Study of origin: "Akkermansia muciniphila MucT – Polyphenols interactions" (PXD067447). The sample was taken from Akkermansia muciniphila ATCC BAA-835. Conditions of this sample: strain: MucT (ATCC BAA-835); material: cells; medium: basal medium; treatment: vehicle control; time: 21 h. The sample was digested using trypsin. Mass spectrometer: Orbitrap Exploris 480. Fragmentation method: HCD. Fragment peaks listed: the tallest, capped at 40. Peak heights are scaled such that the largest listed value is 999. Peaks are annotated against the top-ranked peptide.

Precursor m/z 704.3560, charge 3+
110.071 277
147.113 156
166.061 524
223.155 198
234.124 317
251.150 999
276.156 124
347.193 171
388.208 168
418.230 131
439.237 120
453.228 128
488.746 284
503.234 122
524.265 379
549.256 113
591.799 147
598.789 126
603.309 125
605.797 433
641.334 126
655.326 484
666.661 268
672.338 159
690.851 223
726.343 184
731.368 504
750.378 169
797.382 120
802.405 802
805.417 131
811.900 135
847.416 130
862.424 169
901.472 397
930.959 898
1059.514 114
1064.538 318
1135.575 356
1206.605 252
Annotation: y1 +K = 147.11, y2 +E = 276.16, y3 +A = 347.19, y4 +A = 418.23, y6 +NA = 603.31, y8 +GA = 731.37, y9 +A = 802.41, y10 +V = 901.47, y11 +Y = 1064.54, y12 +A = 1135.58, y13 +A = 1206.61, y14 2+ +H = 672.34, y17 2+ +DKH = 862.42, y18 2+ +H = 930.96, y19 3+ +H = 666.66, b2 +IH = 251.15, b3 +H = 388.21, b4 +D = 503.23, b7 2+ +KHH = 453.23, b8 2+ +A = 488.75, b9 2+ +A = 524.27, b10 2+ +Y = 605.80, b11 2+ +V = 655.33, b12 2+ +A = 690.85, b15 2+ +GAN = 811.90, b16 2+ +A = 847.42, b6-H2O = 750.38, a2 = 223.16, H immonium = 110.07
Leading candidate: IHHDKHHAAYVAGANAAAEK
Match probability: 99%
Other contenders: none
Modifications: none
Molecular formula: C92H139N31O27
Theoretical neutral mass: 2110.0457 Da
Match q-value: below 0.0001
Source protein: Superoxide dismutase (Amuc_1592, B2ULM5)
Taxon: Akkermansia muciniphila
Precursor neutral mass: 2110.046 Da
Residues the ladder does not order: K5-H6, G13-A14